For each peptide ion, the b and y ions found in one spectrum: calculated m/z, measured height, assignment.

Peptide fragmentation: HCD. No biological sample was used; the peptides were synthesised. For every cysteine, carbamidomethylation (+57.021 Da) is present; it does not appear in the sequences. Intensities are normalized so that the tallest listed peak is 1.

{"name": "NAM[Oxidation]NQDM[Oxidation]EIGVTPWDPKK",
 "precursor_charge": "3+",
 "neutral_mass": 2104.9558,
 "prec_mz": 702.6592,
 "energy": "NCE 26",
 "x": [147.113, 186.087, 275.208, 333.123, 372.261, 385.713, 436.237, 447.166, 485.771, 487.287, 514.282, 570.824, 575.224, 635.346, 673.367, 690.251, 708.863, 766.377, 770.420, 830.406, 837.287, 871.467, 887.427, 960.945, 966.329, 970.536, 996.464, 1027.557, 1079.413, 1136.435, 1140.641, 1235.503, 1269.684, 1336.551, 1416.719],
 "abundance": [0.060, 0.180, 0.020, 0.140, 0.570, 0.400, 0.270, 0.040, 0.030, 0.100, 0.150, 0.080, 0.100, 0.020, 0.060, 0.080, 0.070, 0.120, 1.000, 0.090, 0.100, 0.570, 0.470, 0.540, 0.370, 0.120, 0.060, 0.840, 0.090, 0.150, 0.090, 0.050, 0.030, 0.030, 0.010],
 "label": ["y1", "b2", "y2", "b3", "y3", "y6²⁺", "y7²⁺", "b4", "y8²⁺", "y4", "y9²⁺", "y10²⁺", "b5", "y11²⁺", "y5", "b6", "y12²⁺", "y13²⁺", "y6", "y14²⁺", "b7", "y7", "y15²⁺", "y16²⁺", "b8", "y8", "y17²⁺", "y9", "b9", "b10", "y10", "b11", "y11", "b12", "y12"]}

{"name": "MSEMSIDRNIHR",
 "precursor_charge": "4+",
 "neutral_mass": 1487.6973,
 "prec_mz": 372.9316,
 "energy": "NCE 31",
 "x": [175.119, 219.080, 308.510, 312.178, 337.521, 348.122, 348.207, 405.720, 425.262, 462.262, 505.778, 539.305, 571.298, 635.820],
 "abundance": [0.520, 0.070, 0.010, 0.140, 0.010, 0.070, 0.350, 0.320, 0.030, 0.230, 1.000, 0.070, 0.940, 0.140],
 "label": ["y1", "b2", "y7³⁺", "y2", "y8³⁺", "b3", "y5²⁺", "y6²⁺", "y3", "y7²⁺", "y8²⁺", "y4", "y9²⁺", "y10²⁺"]}

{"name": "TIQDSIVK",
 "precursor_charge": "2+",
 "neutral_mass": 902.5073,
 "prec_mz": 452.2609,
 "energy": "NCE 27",
 "x": [147.113, 215.139, 246.181, 343.198, 345.195, 359.265, 401.737, 446.297, 561.324, 689.383, 802.467],
 "abundance": [0.040, 0.220, 0.060, 0.010, 0.030, 0.010, 0.060, 0.080, 0.150, 1.000, 0.040],
 "label": ["y1", "b2", "y2", "b3", "y6²⁺", "y3", "y7²⁺", "y4", "y5", "y6", "y7"]}

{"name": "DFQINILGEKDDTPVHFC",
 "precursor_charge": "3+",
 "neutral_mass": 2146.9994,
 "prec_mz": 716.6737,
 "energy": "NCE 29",
 "x": [179.048, 263.103, 326.117, 330.152, 391.161, 463.176, 504.245, 559.750, 618.288, 652.782, 659.297, 709.324, 731.372, 760.345, 765.867, 822.888, 875.372, 879.430, 943.459, 990.399, 1118.494, 1304.558, 1417.642],
 "abundance": [0.161, 0.774, 0.419, 0.065, 0.807, 0.516, 0.097, 0.129, 0.065, 0.452, 0.355, 0.581, 0.065, 0.194, 0.226, 0.903, 0.065, 1.000, 0.516, 0.129, 0.065, 0.194, 0.097],
 "label": ["y1", "b2", "y2", "y5²⁺", "b3", "y3", "b4", "y9²⁺", "b5", "y11²⁺", "y5", "y12²⁺", "b6", "y6", "y13²⁺", "y14²⁺", "y7", "y15²⁺", "y16²⁺", "y8", "y9", "y11", "y12"]}

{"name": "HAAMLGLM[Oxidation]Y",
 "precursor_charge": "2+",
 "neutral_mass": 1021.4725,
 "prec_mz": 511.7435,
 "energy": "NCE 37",
 "x": [182.081, 209.103, 262.636, 280.140, 291.147, 329.117, 411.181, 524.265, 581.286, 694.370, 841.406],
 "abundance": [0.620, 0.430, 0.010, 0.250, 0.030, 0.250, 0.230, 0.150, 1.000, 0.500, 0.030],
 "label": ["y1", "b2", "b5²⁺", "b3", "b6²⁺", "y2", "b4", "b5", "b6", "b7", "b8"]}

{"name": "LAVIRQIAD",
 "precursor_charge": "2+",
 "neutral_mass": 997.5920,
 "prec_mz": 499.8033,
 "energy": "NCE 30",
 "x": [134.045, 185.128, 205.082, 284.197, 318.166, 341.224, 397.766, 407.743, 553.382, 602.326, 681.441, 715.410, 794.525, 814.478, 865.562, 885.515],
 "abundance": [0.160, 0.830, 0.340, 0.190, 0.020, 0.210, 0.040, 0.050, 0.050, 0.300, 0.510, 0.650, 0.360, 1.000, 0.080, 0.430],
 "label": ["y1", "b2", "y2", "b3", "y3", "b6²⁺", "b7²⁺", "y7²⁺", "b5", "y5", "b6", "y6", "b7", "y7", "b8", "y8"]}

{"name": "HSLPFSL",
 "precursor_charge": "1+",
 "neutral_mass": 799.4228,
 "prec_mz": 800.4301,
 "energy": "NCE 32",
 "x": [132.102, 219.134, 225.098, 338.182, 366.202, 463.255, 576.339, 582.303, 669.336],
 "abundance": [0.010, 0.070, 1.000, 0.790, 0.060, 0.640, 0.280, 0.090, 0.030],
 "label": ["y1", "y2", "b2", "b3", "y3", "y4", "y5", "b5", "b6"]}

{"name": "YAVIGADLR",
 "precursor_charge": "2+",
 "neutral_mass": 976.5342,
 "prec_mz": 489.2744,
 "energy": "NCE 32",
 "x": [175.119, 235.108, 288.203, 322.690, 334.176, 403.230, 474.267, 531.289, 644.373, 743.441, 814.478],
 "abundance": [0.090, 1.000, 0.770, 0.020, 0.270, 0.030, 0.040, 0.810, 0.680, 0.410, 0.140],
 "label": ["y1", "b2", "y2", "y6²⁺", "b3", "y3", "y4", "y5", "y6", "y7", "y8"]}